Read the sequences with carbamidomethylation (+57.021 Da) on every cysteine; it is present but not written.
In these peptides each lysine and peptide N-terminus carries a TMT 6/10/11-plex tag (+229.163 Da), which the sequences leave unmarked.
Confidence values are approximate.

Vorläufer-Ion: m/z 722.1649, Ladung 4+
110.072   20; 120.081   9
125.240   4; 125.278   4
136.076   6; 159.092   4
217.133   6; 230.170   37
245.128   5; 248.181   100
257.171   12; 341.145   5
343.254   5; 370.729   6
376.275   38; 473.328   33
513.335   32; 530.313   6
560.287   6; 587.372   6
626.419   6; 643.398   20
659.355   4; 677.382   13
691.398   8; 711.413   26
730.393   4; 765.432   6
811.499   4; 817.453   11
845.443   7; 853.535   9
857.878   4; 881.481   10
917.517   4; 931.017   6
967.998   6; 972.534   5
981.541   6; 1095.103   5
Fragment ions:
y1 376.28
intact tag 230.17
y2 513.34
b9(2+) 711.41
immonium H 110.07
y2(2+) 257.17
b11(2+) 817.45
b12(2+) 881.48
immonium F 120.08
b5 691.40
y3 626.42
b14(2+) 981.54
internal PF-28 217.13
b13(2+) 931.02
internal PF 245.13
b16(2+) 1095.10
b14-18(2+) 972.53
b1 343.25
internal PDQ 341.15
y5 811.50
Top hit: IGFSGPFEKPDQVTLNAIHK
Estimated confidence: 99%
Modified residues: only the fixed ones | Molecular formula: C125[13C]12H216N29[15N]3O35 | Calculated monoisotopic mass: 2884.6419 Da | Precursor mass error: -4.0 ppm | Cleavages seen: 12 of 19 | Protein match: arylamine N-acetyltransferase (LOC115558426, A0A8C4ZU62) | Measured neutral mass: 2884.630 Da | Residues the ladder does not order: G2-G5, P6-K9, P10-D11

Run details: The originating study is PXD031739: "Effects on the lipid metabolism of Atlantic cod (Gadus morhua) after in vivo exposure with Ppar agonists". Sample species: Gadus morhua. Recorded for this sample: material: liver. Enzyme used for proteolysis: trypsin. Data were collected with HCD fragmentation on Q Exactive.